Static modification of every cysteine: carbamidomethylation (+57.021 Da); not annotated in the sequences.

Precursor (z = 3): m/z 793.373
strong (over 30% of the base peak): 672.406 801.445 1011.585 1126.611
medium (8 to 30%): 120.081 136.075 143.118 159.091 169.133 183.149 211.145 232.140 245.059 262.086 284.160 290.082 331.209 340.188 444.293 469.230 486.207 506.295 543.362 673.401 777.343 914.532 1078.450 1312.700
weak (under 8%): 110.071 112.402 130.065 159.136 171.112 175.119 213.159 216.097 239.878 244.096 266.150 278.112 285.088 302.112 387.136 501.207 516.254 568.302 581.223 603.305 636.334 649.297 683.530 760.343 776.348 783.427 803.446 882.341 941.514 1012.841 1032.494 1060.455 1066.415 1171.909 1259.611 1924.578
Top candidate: not identified
Observed mass: 2377.097 Da

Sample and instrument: The material is from Rattus norvegicus. Digestion enzyme: trypsin. Spectra from Orbitrap Exploris 480, fragmentation method HCD.